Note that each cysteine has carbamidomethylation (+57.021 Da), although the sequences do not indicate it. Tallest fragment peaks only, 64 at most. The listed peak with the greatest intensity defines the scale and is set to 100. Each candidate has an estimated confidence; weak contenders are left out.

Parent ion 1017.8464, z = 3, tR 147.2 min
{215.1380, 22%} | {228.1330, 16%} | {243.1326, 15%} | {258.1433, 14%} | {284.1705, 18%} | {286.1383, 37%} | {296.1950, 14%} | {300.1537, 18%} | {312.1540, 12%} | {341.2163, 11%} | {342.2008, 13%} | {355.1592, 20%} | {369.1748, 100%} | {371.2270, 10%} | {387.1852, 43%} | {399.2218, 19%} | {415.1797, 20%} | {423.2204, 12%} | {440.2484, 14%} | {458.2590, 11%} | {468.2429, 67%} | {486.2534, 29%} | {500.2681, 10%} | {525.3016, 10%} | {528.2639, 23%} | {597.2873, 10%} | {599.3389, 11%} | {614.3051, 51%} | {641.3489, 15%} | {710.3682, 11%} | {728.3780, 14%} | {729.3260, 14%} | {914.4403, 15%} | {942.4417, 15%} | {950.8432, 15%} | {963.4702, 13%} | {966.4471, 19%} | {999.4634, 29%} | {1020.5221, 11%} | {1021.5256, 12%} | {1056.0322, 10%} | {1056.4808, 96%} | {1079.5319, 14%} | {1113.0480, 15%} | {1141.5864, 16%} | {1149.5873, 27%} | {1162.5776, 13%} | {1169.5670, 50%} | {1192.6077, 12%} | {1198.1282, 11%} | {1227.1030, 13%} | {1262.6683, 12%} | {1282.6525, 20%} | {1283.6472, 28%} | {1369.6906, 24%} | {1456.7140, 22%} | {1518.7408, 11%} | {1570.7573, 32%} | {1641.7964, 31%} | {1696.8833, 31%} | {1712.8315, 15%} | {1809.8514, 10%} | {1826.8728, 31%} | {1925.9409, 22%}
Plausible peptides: {"GDITVLEVDAIVNAANSSLLGGGGVDGCIHK": "90%"}
Intensity explained: 75%
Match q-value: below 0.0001
From protein: Mono-ADP ribosylhydrolase 2 (macrod2, A0A671YPJ0)
Position in protein: 71-101
Assignments: [(215.1380, "int. IT"), (228.1330, "int. LGG"), (243.1326, "int. LE"), (258.1433, "a3"), (284.1705, "y2"), (286.1383, "b3"), (300.1537, "int. DAI"), (341.2163, "int. LLGG"), (342.2008, "int. VLE"), (369.1748, "b4-H2O"), (371.2270, "int. SLLG"), (387.1852, "b4"), (399.2218, "int. VDAI"), (415.1797, "int. EVDA"), (458.2590, "a5"), (468.2429, "b5-H2O"), (486.2534, "b5"), (599.3389, "b6"), (614.3051, "y5"), (710.3682, "b7-H2O"), (728.3780, "b7"), (729.3260, "y6"), (942.4417, "y9"), (963.4702, "y20++"), (999.4634, "y10"), (1056.4808, "y11"), (1113.0480, "y23++"), (1162.5776, "y24++"), (1169.5670, "y12"), (1227.1030, "y25++"), (1282.6525, "y13"), (1283.6472, "y26++"), (1369.6906, "y14"), (1456.7140, "y15"), (1570.7573, "y16"), (1641.7964, "y17"), (1712.8315, "y18"), (1809.8514, "y19-NH3"), (1826.8728, "y19"), (1925.9409, "y20")]

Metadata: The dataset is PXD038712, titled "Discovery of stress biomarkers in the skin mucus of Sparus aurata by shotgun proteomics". Biological source: Sparus aurata. Recorded for this sample: material: skin mucus; treatment: repeated net-handling. Enzyme used for proteolysis: trypsin. Mass spectrometer: Q Exactive.